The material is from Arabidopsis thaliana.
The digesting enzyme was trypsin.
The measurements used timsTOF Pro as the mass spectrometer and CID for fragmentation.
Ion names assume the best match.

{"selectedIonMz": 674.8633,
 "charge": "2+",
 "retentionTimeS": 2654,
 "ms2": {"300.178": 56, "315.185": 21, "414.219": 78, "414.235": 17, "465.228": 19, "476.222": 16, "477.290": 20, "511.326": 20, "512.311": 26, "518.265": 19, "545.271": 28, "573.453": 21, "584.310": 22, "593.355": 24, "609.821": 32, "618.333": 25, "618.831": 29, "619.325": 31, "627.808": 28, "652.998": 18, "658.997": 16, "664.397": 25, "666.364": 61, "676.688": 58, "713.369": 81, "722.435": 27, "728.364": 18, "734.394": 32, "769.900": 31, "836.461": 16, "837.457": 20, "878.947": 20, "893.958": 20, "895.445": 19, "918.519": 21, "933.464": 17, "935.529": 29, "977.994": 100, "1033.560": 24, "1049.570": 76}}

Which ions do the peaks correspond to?
y7 = 836.461, y8 +V = 935.529, y9 +N = 1049.570, y10^2+ +W = 618.333, b2 +IW = 300.178, b3 +N = 414.219, y10-NH3^2+ = 609.821, p-NH3^2+ = 666.364, y10^2+ isotope = 618.831

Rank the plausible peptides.
IWNVDGFKLEK (very high, 99%)

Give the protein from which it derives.
Target of rapamycin complex subunit LST8-1 (LST8-1, Q9LV27), residues 237 to 247 (shared; other genes: 1).

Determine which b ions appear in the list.
b2 and b3.

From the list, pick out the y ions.
y7, y8, y9 and y10.